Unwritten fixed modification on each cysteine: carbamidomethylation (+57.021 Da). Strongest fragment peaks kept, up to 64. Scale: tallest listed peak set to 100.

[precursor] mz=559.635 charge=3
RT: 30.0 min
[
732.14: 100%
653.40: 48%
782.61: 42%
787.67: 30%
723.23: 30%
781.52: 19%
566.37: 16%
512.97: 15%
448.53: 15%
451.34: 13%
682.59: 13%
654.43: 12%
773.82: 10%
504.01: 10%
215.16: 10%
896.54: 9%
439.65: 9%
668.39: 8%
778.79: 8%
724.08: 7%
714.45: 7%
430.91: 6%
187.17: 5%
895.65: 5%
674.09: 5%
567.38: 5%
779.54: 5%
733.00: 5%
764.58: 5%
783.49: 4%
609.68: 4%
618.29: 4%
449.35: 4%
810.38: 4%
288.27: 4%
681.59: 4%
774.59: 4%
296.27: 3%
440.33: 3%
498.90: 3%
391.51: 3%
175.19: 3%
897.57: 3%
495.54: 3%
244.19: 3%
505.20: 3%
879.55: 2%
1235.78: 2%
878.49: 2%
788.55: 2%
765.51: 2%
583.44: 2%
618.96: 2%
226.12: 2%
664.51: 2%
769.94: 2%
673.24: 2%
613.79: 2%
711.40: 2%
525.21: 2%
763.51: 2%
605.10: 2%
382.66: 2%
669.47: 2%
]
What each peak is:
ion	m/z
y1 +R	175.19
y2 +I	288.27
y3 +Y	451.34
y4 +D	566.37
y5 +S	653.40
y7 +NE	896.54
y10 +PQ(deam)I	1235.78
y10^2	618.29
y11^2 +K	682.59
y12^2 +V	732.14
b2 +LT	215.16
b6	668.39
b7 +I	781.52
b7^2	391.51
b8 +N	895.65
b8^2	448.53
b9^2 +E	512.97
y12-H2O^2	723.23
b3-H2O	296.27
b9-H2O^2	504.01
a2	187.17
y13-H2O^2 or y13-NH3^2	773.82
y13^2 or y6	782.61
y4+i	567.38
y5+i	654.43
b6+i	669.47
y7+i	897.57
Best hit: LTVKPQ(deam)INESDYIR (98%)
Molecular formula: C74H121N19O25; Calculated monoisotopic mass: 1675.8781 Da; Matched intensity: 72%; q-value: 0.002; Protein match: General secretion pathway protein D (gspD, Q1D9E0)

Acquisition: Recorded for this sample: organism: Myxococcus xanthus; strain: DK1622; material: cell envelope. The proteins had been digested by trypsin. Measured on LTQ Orbitrap Elite (CID). Fragment tolerance: 0.5 m/z.